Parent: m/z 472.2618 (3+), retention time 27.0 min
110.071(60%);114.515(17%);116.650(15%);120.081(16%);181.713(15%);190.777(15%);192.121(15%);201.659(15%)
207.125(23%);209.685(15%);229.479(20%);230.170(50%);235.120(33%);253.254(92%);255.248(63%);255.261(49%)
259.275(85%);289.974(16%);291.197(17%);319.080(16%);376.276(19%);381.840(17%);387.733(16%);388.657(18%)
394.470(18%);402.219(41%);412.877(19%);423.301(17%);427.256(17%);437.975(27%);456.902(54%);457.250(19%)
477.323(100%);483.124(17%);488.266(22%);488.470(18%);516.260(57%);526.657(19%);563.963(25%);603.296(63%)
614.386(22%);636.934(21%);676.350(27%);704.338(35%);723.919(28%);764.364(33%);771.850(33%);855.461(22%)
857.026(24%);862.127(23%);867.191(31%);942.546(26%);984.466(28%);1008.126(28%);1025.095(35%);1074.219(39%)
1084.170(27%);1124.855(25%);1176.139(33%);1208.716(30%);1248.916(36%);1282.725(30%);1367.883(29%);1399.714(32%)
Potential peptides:
- (tmt)-DGNSTPHTK(tmt) (99%)
Molecular formula: C54[13C]8H101N15[15N]2O20
Calculated mass: 1413.7618 Da
Precursor error: +1.3 ppm
Matched intensity: 25%
Bonds covered: 7 of 8
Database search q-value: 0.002
Taxon: Mytilus galloprovincialis
Observed mass: 1413.764 Da
Order not shown by the fragments: D1-G2
Annotated peaks: 110.071 is imm(H), 230.170 is cleaved tag, 376.276 is y1+, 402.219 is b2+, 477.323 is y2+, 488.266 is a3+, 516.260 is b3+, 603.296 is b4+, 614.386 is y3+, 676.350 is a5+, 704.338 is b5+

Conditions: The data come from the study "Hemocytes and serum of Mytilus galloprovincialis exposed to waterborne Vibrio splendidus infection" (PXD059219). This sample is of Mytilus galloprovincialis origin. The protein sample was treated with trypsin for digestion. MS/MS acquired on LTQ Orbitrap Elite.